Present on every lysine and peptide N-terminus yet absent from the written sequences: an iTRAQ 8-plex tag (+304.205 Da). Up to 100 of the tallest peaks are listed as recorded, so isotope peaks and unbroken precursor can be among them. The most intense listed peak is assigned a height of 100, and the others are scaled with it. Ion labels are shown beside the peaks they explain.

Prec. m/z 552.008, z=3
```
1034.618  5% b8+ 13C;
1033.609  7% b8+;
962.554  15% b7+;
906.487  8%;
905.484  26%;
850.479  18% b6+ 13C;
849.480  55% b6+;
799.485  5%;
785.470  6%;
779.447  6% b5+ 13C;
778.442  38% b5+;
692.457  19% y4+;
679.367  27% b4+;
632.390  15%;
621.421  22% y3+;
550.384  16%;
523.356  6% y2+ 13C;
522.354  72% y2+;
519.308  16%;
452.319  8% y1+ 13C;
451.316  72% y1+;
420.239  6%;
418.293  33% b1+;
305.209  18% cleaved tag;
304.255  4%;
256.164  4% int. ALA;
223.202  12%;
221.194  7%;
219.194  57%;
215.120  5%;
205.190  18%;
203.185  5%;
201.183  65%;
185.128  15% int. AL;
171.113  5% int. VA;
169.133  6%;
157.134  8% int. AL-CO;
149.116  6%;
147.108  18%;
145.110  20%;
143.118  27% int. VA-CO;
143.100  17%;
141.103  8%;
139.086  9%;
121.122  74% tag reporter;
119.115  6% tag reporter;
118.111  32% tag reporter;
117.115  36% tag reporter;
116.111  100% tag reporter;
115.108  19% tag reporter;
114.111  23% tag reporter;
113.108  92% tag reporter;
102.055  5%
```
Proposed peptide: IM[Oxidation]GGVALAVAK (confident, 99%)
Chemical formula: C60[13C]14H132N18[15N]2O19S
Cleavages seen: 8 of 10
Organism: Acanthochromis polyacanthus
Residues the ladder does not order: M2-G4

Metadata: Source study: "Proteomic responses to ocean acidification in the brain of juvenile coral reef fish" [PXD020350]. The sample analysed here came from Acanthochromis polyacanthus. Sample conditions: material: whole brain; time: juvenile, 5 weeks old; extract: protein, tryptic peptides, SCX fractionated; mixed channels: control and elevated CO2 (short-term, long-term, inter-generational) for sensitive and tolerant parental phenotypes. The digestion used trypsin. Instrument | Q Exactive HF.